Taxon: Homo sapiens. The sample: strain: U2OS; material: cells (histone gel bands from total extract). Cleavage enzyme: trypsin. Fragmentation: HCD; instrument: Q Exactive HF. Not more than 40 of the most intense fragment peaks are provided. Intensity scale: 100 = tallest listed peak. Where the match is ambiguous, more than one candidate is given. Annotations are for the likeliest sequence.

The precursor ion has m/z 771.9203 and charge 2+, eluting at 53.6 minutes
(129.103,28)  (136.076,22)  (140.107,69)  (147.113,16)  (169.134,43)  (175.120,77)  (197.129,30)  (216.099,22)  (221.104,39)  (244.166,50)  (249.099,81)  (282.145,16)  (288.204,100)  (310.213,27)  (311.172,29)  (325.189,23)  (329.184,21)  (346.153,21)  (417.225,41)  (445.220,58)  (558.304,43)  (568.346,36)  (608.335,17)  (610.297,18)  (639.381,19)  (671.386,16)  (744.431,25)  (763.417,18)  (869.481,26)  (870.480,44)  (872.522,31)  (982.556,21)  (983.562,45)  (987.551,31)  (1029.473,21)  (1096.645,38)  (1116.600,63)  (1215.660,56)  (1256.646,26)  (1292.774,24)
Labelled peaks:
175.120 y1
288.204 y2
610.297 b5
1029.473 b9
311.172 a3
763.417 parent-NH3++
136.076 imm. Y
Assignment: (pyro)-QQVRDQGAYLILR
Certainty: fairly confident, 90%
Modifications: cyclisation to pyroglutamate on the N-terminus; Molecular formula: C68H111N21O20; Theoretical neutral mass: 1541.8314 Da; Share of listed intensity explained: 20%; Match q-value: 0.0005; Organism: Homo sapiens; Order not shown by the fragments: Q1-D5, Q6-Y9